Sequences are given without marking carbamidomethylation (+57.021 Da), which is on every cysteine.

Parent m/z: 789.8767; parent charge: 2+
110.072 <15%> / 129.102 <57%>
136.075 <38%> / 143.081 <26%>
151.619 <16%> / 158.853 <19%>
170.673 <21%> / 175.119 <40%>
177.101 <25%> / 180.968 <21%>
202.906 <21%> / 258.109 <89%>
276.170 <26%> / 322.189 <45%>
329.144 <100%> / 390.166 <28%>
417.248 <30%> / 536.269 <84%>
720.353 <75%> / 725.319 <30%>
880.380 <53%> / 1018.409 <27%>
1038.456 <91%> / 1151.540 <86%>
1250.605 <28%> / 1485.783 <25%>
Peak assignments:
| m/z | ion |
|---|---|
| 536.269 | y4 |
| 720.353 | y6 |
| 880.380 | y7 |
| 1038.456 | y9 |
| 1151.540 | y10 |
| 1250.605 | y11 |
| 143.081 | b2 |
| 258.109 | b3 |
| 329.144 | b4 |
| 129.102 | y1-H2O |
| 390.166 | int PYE |
| 136.075 | Y immonium |
Suggested sequence: AADAVLSACPSPYEK
Confidence: high, 99%
Calculated mass: 1577.7396 Da | Error: -0.5 ppm | Share of listed intensity explained: 68% | Bond coverage: 8 of 14 | Measured neutral mass: 1577.739 Da | Residues the ladder does not order: S7-A8, P10-S11, P12-K15

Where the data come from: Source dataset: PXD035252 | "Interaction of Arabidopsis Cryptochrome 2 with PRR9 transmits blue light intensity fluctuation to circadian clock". The analysed material came from Arabidopsis thaliana. Two-week-old PRR9:PRR9-GFP seedlings, 5 h blue light; GFP-Trap immunoprecipitation, on-bead trypsin digestion; 20 cm EASY-Spray C18 nanoLC, 75 min gradient; Orbitrap Fusion Lumos DDA with HCD; Proteome Discoverer 2.4 with phosphorylation as variable modification. The sample: genotype: PRR9:PRR9-GFP transgenic; material: seedlings; treatment: blue light 40 µmol m-2 s-1; time: 5 h blue light from ZT0 (ZT5); medium: MS medium with 3% sucrose; extract: GFP-Trap immunoprecipitation of PRR9-GFP, on-bead trypsin digest. The protease used was trypsin. Mass spectrometer: Orbitrap Fusion Lumos. Fragmentation method: HCD.